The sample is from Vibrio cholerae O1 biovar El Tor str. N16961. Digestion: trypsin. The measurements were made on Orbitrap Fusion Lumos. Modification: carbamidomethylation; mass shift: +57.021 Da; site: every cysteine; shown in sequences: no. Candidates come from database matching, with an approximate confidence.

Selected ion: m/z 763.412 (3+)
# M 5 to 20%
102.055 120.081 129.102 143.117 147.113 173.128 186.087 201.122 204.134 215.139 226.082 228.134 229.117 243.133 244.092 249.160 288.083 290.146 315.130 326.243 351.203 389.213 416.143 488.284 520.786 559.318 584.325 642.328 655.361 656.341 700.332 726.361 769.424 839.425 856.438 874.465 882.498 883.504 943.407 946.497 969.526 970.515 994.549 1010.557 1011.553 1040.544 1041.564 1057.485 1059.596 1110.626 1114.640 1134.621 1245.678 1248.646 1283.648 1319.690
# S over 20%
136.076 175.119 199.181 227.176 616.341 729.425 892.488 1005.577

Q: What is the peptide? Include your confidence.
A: ILVEEASNIANELYLGAVVDR - 0.99

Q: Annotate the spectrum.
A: y(6) = 616.341, y(8) = 892.488, y(7) = 729.425, immonium Y = 136.076, b(2) = 227.176, y(1) = 175.119, y(9) = 1005.577, a(2) = 199.181, b(12) = 1283.648, b(9) = 969.526, internal NE = 244.092, y(4) = 488.284, b(8) = 856.438, y(5) = 559.318, internal EL = 243.133, y(11) = 1248.646, internal ANE = 315.130, y(3) = 389.213, internal EL-CO = 215.139, internal VE = 229.117, internal AN = 186.087, internal VE-CO = 201.122, internal NE-H2O = 226.082, immonium E = 102.055, b(6) = 655.361, b(5) = 584.325, y(10) = 1134.621, b(8)-NH3 = 839.425, y(12) = 1319.690, b(3) = 326.243, y(8)-H2O = 874.465, internal NI = 228.134, y(2) = 290.146
Likely also present: DGDQVQLIGFGTFK, charge 2, m/z 762.89; its peaks: y(1) = 147.113, b(3) = 288.083, b(4) = 416.143, y(6) = 656.341, y(7) = 769.424